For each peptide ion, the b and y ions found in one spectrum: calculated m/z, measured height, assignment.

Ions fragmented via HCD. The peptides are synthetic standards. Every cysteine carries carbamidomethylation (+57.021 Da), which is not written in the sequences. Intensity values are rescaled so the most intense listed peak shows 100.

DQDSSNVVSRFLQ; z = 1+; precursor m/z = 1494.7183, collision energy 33
147.076	11	y1+
244.093	16	b2+
260.160	12	y2+
359.120	10	b3+
446.152	10	b4+
647.227	11	b6+
650.362	18	y5+
746.295	52	b7+
749.430	9	y6+
845.364	14	b8+
1088.497	13	b10+
1136.606	100	y10+
1379.691	22	y12+

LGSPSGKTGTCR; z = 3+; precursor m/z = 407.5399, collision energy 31
171.113	27	b2+
175.119	6	y1+
258.145	6	b3+
297.637	1	y5++
335.150	5	y2+
361.684	5	y6++
390.195	10	y7++
433.711	37	y8++
436.197	5	y3+
482.237	100	y9++
493.219	30	y4+
525.753	20	y10++
554.264	35	y11++
594.266	58	y5+
722.361	8	y6+
779.383	28	y7+
866.415	34	y8+
963.468	8	y9+

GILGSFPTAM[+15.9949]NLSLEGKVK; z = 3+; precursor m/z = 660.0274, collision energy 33
147.113	11	y1+
171.113	37	b2+
246.181	9	y2+
284.197	7	b3+
341.218	3	b4+
374.276	2	y3+
380.732	1	y7++
428.250	1	b5+
431.298	16	y4+
560.340	9	y5+
567.813	2	y10++
575.319	1	b6+
603.332	7	y11++
653.855	5	y12++
673.424	8	y6+
702.382	100	y13++
760.456	25	y7+
775.916	18	y14++
819.432	6	y15++
847.943	11	y16++
873.540	6	y8+
904.485	6	y17++
987.583	11	y9+
1134.619	8	y10+
1205.656	6	y11+
1306.703	6	y12+
1403.756	10	y13+

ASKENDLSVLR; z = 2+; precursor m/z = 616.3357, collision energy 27
159.076	5	b2+
175.119	11	y1+
287.171	11	b3+
288.203	9	y2+
387.271	5	y3+
416.214	20	b4+
474.303	20	y4+
530.257	6	b5+
537.301	100	y9++
580.817	50	y10++
587.388	35	y5+
645.284	16	b6+
702.414	17	y6+
758.368	5	b7+
816.457	53	y7+
845.400	2	b8+
944.468	3	b9+
945.500	77	y8+
1057.552	4	b10+
1073.595	8	y9+
1160.627	1	y10+

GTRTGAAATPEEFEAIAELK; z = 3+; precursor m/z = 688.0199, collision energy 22
147.113	2	y1+
159.076	1	b2+
260.197	5	y2+
308.164	1	b7++
315.178	1	b3+
343.683	5	b8++
389.239	5	y3+
394.206	19	b9++
460.277	10	y4+
460.758	2	y8++
507.254	4	b11++
544.284	1	b6+
571.775	10	b12++
573.361	5	y5+
615.321	5	b7+
638.327	100	y11++
644.398	11	y6+
645.310	5	b13++
686.358	20	b8+
688.851	30	y12++
709.831	6	b14++
724.369	1	y13++
745.350	5	b15++
759.888	1	y14++
773.440	10	y7+
787.406	65	b9+
801.892	5	b16++
837.410	3	b17++
901.931	2	b18++
920.509	12	y8+
958.473	1	b19++
1013.501	3	b11+
1049.551	8	y9+
1142.544	2	b12+
1178.594	4	y10+
1275.647	25	y11+
1376.694	1	y12+

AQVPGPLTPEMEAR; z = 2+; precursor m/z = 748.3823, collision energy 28
175.119	6	y1+
200.103	52	b2+
299.171	12	b3+
522.263	12	y9++
550.774	6	y10++
599.300	100	y11++
648.834	21	y12++
732.334	35	y6+
833.382	17	y7+
1043.519	5	y9+
1100.541	16	y10+
1197.593	76	y11+